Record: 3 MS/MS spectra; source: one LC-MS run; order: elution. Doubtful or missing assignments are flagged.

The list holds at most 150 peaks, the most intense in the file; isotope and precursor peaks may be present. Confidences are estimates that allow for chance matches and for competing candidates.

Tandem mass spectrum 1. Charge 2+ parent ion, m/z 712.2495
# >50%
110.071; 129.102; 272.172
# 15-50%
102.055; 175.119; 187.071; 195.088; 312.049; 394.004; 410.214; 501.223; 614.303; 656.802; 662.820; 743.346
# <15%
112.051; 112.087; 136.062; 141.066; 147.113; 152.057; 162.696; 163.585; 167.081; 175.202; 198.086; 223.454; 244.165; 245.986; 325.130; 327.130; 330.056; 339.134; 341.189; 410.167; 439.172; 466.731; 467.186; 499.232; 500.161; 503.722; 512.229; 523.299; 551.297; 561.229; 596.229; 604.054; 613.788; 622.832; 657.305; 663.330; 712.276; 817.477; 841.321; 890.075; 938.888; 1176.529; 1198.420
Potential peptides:
1) ADTS(ph)QEIC(cam)S(ph)PR (50%)
2) ADT(ph)SQEIC(cam)S(ph)PR (50%)
Source protein: Nuclear pore complex protein Nup98-Nup96 (NUP98, P52948)
Residues: 1020-1030
Peak assignments for the leading candidate: 102.055 imm. E, 112.087 imm. R-NH3, 175.119 y1, 187.071 b2, 272.172 y2, 439.172 y3, 501.223 y4-H3PO4, 614.303 y5-H3PO4, 743.346 y6-H3PO4, 841.321 y6

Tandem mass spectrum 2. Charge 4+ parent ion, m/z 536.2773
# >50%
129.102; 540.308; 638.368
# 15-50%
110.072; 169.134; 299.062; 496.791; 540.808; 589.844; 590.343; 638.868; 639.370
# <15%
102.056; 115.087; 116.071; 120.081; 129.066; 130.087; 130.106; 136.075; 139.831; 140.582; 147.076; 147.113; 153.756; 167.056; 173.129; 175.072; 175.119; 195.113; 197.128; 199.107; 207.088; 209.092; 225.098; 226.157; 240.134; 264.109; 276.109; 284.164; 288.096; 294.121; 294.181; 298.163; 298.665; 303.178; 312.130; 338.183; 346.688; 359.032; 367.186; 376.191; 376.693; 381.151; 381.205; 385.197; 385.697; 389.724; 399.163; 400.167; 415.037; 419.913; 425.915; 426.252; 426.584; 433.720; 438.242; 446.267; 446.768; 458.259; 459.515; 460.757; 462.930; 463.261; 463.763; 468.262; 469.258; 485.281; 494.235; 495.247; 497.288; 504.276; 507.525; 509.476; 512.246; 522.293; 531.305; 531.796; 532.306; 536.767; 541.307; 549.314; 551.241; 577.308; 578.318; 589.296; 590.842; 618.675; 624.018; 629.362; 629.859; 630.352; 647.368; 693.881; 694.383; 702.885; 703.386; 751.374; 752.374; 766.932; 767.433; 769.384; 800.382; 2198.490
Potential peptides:
1) SSHSIKEPVSTLHRLS(ph)QR (99%)
Explained intensity: 62%
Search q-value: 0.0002
Source protein: Pleckstrin homology domain-containing family A member 3 (PLEKHA3, Q9HB20)
Residues: 221-238
Peak assignments: 102.056 imm. E, 110.072 imm. H, 147.076 a2, 169.134 internal PV-CO, 175.072 b2, 175.119 y1, 197.128 internal PV, 207.088 internal SH-H2O, 225.098 internal SH, 294.121 b3-H2O, 303.178 y2, 312.130 b3, 338.183 internal HSI, 376.191 b7-H2O++, 381.151 b4-H2O, 385.197 b7++, 385.697 b7++ 13C, 389.724 y6-H3PO4++, 399.163 b4, 400.167 b4 13C, 433.720 b8++, 446.267 y7-H3PO4++, 446.768 y7-H3PO4++ 13C, 458.259 internal SIKE, 485.281 y4-H3PO4, 494.235 b5-H2O, 496.791 y8-H3PO4++, 497.288 y8-H3PO4++ 13C, 512.246 b5, 540.308 y9-H3PO4++, 540.808 y9-H3PO4++ 13C, 541.307 y9-H3PO4++ 13C2, 589.296 y9++, 589.844 y10-H3PO4++, 590.343 y10-H3PO4++ 13C, 590.842 y10-H3PO4++ 13C2, 638.368 y11-H3PO4++, 638.868 y11-H3PO4++ 13C, 639.370 y11-H3PO4++ 13C2, 702.885 y12-H3PO4++, 703.386 y12-H3PO4++ 13C, 751.374 b7-H2O, 752.374 b7-H2O 13C, 766.932 y13-H3PO4++, 767.433 y13-H3PO4++ 13C, 769.384 b7

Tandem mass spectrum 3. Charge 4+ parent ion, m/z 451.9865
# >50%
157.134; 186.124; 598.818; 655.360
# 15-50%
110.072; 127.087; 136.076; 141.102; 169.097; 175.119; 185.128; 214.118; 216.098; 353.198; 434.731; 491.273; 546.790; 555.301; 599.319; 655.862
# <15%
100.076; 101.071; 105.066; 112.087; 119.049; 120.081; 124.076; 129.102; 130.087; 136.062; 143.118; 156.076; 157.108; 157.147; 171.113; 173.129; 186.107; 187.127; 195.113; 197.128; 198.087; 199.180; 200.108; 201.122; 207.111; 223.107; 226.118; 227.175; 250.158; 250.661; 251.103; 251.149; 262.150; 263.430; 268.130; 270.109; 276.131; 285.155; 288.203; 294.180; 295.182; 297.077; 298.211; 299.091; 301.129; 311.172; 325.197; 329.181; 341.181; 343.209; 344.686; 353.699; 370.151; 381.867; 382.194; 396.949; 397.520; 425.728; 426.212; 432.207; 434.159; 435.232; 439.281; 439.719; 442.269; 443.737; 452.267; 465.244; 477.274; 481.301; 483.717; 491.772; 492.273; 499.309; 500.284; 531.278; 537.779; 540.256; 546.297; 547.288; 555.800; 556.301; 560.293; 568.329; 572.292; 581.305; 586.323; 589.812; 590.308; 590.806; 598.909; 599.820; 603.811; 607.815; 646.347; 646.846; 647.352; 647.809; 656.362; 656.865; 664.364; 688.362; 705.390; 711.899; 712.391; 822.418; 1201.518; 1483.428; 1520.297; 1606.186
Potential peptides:
1) NVALLSQLYHS(ph)PARR (99%)
Explained intensity: 77%
Source protein: ELAV-like protein 1 (ELAVL1, Q15717)
Residues: 192-206
Peak assignments: 101.071 imm. Q, 110.072 imm. H, 112.087 imm. R-NH3, 136.076 imm. Y, 141.102 internal PA-CO, 143.118 internal VA-CO, 157.108 y1-H2O, 157.134 internal AL-CO, 169.097 internal PA, 171.113 internal VA, 173.129 internal LS-CO, 175.119 y1, 185.128 internal AL, 186.124 a2, 187.127 a2 13C, 198.087 internal SQ-H2O, 199.180 internal LL-CO, 201.122 internal LS, 214.118 b2, 216.098 internal SQ, 227.175 internal LL, 250.158 y4++, 250.661 y4++ 13C, 268.130 b3-NH3, 285.155 b3, 298.211 internal ALL, 301.129 internal YH, 311.172 internal LSQ-H2O, 325.197 internal PAR, 329.181 internal LSQ, 353.198 y6-H3PO4++, 353.699 y6-H3PO4++ 13C, 432.207 y10+++, 434.731 y7-H3PO4++, 435.232 y7-H3PO4++ 13C, 481.301 y4-H2O, 483.717 y7++, 491.273 y8-H3PO4++, 491.772 y8-H3PO4++ 13C, 492.273 y8-H3PO4++ 13C2, 499.309 y4, 531.278 y13+++, 540.256 y8++, 555.301 y9-H3PO4++, 555.800 y9-H3PO4++ 13C, 556.301 y9-H3PO4++ 13C2, 568.329 y5-H3PO4, 598.818 y10-H3PO4++, 599.319 y10-H3PO4++ 13C, 599.820 y10-H3PO4++ 13C2, 647.809 y10++, 655.360 y11-H3PO4++, 655.862 y11-H3PO4++ 13C, 656.362 y11-H3PO4++ 13C2, 656.865 y11-H3PO4++ 13C3, 705.390 y6-H3PO4, 711.899 y12-H3PO4++

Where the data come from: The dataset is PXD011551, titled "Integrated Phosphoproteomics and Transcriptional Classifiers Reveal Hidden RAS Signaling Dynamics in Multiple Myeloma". Organism(s): Homo sapiens. Experimental condition: health: multiple myeloma; strain: AMO-1; extract: phosphopeptide enrichment (Fe3+-IMAC). Enzymatic digestion was performed using trypsin. Instrument: Q Exactive Plus, HCD.